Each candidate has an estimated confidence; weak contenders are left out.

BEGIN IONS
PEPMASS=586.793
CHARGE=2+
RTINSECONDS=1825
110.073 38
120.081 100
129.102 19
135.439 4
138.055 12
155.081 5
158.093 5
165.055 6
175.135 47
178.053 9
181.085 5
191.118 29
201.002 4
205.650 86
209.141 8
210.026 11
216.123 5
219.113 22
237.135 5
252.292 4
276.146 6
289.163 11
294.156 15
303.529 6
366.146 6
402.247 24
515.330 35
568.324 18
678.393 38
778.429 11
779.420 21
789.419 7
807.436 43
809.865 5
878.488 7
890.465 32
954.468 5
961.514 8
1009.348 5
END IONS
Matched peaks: imm(F) (120.081), y1-NH3 (158.093), a2 (191.118), b2 (219.113), y2 (289.163), b3 (366.146), y3 (402.247), y4 (515.330), y5 (678.393), y6-H2O (789.419), y6 (807.436), y7 (954.468), y8-CH4SO (961.514)
Sequence: FAM[+15.9949]EYLINR, 0.99
Formula: C53H81N13O15S
Monoisotopic mass: 1171.5696 Da
Bonds covered: 6 of 8
Species: Pyrococcus furiosus

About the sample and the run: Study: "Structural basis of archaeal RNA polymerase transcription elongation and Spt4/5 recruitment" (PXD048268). Organism(s): Pyrococcus furiosus. His-tag pulldown on MagneHis beads from lysed cells, acetone precipitation, SDS-PAGE with 23 gel slices, in-gel trypsin digestion, C18 nanoLC, Q Exactive HF DDA Top30; Mascot-merged results per lane. The sample: strain: HisOnly; material: His-tag affinity eluate from cell lysate; genotype: plasmid expressing 6xHis-tag only; treatment: pulldown bait: His-tag only (control); time: 12 hours growth; medium: half-strength SME with yeast extract, peptone, pyruvate; setting: 95 °C, anaerobic. The enzyme used for digestion was trypsin. Analysis was carried out on Q Exactive HF.